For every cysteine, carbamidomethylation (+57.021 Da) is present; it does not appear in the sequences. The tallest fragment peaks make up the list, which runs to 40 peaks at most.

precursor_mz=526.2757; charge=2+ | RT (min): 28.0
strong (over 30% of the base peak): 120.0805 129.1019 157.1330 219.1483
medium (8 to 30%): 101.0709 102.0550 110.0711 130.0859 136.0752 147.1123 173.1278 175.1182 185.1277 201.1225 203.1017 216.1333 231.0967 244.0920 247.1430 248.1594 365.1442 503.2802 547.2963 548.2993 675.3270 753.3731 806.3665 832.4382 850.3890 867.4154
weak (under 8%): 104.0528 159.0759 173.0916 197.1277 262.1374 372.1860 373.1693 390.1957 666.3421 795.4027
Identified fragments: 147.1123 [y1]; 262.1374 [y2]; 390.1957 [y3]; 503.2802 [y4]; 666.3421 [y5]; 753.3731 [y6]; 867.4154 [y7]; 185.1277 [b2]; 129.1019 [y1-H2O]; 130.0859 [y1-NH3]; 372.1860 [y3-H2O]; 373.1693 [y3-NH3]; 850.3890 [y7-NH3]; 157.1330 [a2]; 365.1442 [internal NSY]; 101.0709 [imm. Q]; 136.0752 [imm. Y]
Assignment: ALNSYLQDK [99%]
Modified residues: none; Calculated monoisotopic mass: 1050.5346 Da; Precursor error: +2.2 ppm; Share of listed intensity explained: 49%; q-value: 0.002; From protein: Elongation factor 1-beta (LOC116294457, A0A6P8HZ19); Precursor neutral mass: 1050.537 Da; Peptide ends: one end was not made by the enzyme

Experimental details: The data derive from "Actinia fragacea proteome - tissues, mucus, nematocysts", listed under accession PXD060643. Sample from Actinia fragacea. Sample conditions: extract: SDT buffer protein extract, trypsin digest. Enzyme used for proteolysis: trypsin. These spectra were measured on Q Exactive HF.